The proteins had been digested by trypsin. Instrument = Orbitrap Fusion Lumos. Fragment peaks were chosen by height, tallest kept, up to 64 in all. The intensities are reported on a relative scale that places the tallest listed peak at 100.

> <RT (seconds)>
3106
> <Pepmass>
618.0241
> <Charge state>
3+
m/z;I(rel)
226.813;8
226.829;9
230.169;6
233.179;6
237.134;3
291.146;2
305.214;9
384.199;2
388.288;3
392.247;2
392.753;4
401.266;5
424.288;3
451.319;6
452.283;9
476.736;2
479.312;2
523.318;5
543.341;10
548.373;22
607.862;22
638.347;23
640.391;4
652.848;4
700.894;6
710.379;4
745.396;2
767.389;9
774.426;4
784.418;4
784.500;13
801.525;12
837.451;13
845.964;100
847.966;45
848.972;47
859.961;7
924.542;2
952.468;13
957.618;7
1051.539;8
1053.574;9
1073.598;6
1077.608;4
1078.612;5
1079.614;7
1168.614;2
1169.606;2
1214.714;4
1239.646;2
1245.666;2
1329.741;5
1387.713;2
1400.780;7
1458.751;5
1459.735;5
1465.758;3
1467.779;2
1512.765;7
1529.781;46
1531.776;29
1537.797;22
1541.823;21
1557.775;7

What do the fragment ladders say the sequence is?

Precursor m/z 618.0241 at 3+ works out to 1851.050 Da neutral mass.

y ladder (C-terminus first), start = water + proton (19.018):
y1 451.319: +432.301 = K(+304.21)
y2 548.373: +97.054 = P
y4 801.525: +253.152 = a gap (could be P + R, in either order)
y ion 957.618: +156.093 = a gap (could be R, or G + V, in either order)
y ion 1214.714: +257.096 = a gap (could be C(+57.02) + P, or E + Q, in either order)
y ion 1329.741: +115.027 = D
y ion 1400.780: +71.039 = A
End of the y ladder to MH+: 451.28 = F with the terminal +304.21

b ladder, starting at 1.007 for a proton, read from the N-terminus:
b1 452.283: +451.276 = F with the terminal +304.21
b2 523.318: +71.035 = A
b3 638.347: +115.029 = D
b4 767.389: +129.042 = E
b6 952.468: +185.079 = a gap (could be A + N, or G + Q, in either order)
b7 1051.539: +99.071 = V

b 767.389 plus y 957.618 differs from the neutral mass plus two protons by 128.06 = Q
b 952.468 plus y 957.618 differs from the neutral mass plus two protons by 57.02 = G

Partial sequence: (tmtpro)-FADEQGV[gap 253.152]PK(tmtpro).

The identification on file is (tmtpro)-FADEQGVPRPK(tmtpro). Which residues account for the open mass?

The gap of 253.152 is PR, calculated 253.154.
Peptide mass: 1851.050 Da (calculated).

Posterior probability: 99%
Labelled peaks: 451.319 (y1), 548.373 (y2), 801.525 (y4), 401.266 (y4++), 957.618 (y6), 479.312 (y6++), 543.341 (y7++), 1214.714 (y8), 607.862 (y8++), 1329.741 (y9), 1400.780 (y10), 700.894 (y10++), 452.283 (b1), 523.318 (b2), 638.347 (b3), 767.389 (b4), 952.468 (b6), 1051.539 (b7), 652.848 (b9++), 784.500 (y4-NH3), 392.753 (y4-NH3++), 424.288 (a1), 305.214 (intact tag)